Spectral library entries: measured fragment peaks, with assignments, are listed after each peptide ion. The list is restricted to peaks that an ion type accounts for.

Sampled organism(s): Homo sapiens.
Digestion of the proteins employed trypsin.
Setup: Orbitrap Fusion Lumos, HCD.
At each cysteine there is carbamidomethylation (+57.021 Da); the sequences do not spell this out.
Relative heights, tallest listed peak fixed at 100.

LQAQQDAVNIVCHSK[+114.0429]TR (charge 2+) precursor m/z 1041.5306
242.150: 35 = b2
605.343: 36 = y4
902.423: 61 = y6
920.958: 56 = y15++
1001.500: 64 = y7
1033.022: 53 = parent-NH3++
1228.621: 100 = y9
1327.705: 52 = y10
1398.719: 35 = y11
1399.729: 55 = y11 M+1
1513.759: 41 = y12
ID confidence: secure, 99%

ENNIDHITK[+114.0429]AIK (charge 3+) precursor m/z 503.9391
129.102: 100 = y1-H2O
130.086: 38 = y1-NH3
147.112: 90 = y1
216.096: 23 = a2
226.081: 43 = b2-H2O
244.091: 24 = b2
260.197: 22 = y2
331.233: 24 = y3
340.124: 40 = b3-H2O
462.785: 52 = y7++
511.295: 29 = y8-H2O++
520.298: 72 = y8++
573.374: 40 = y4
576.842: 57 = y9++
625.355: 26 = y10-NH3++
633.863: 65 = y10++
674.419: 94 = y5
682.369: 25 = y11-NH3++
787.504: 72 = y6
ID confidence: secure, 99%

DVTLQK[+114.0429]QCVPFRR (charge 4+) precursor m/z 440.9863
175.119: 6 = y1
187.107: 100 = a2
187.144: 57 = int(TL-CO)
215.103: 13 = b2
215.138: 8 = int(TL)
288.175: 10 = y4++
417.725: 15 = y6++
473.243: 9 = y7-NH3++
481.755: 30 = y7++
482.599: 4 = y10+++
558.316: 10 = y4-NH3
575.337: 7 = y4
602.824: 34 = y8++
658.342: 30 = y9-NH3++
666.853: 72 = y9++
723.394: 14 = y10++
ID confidence: secure, 99%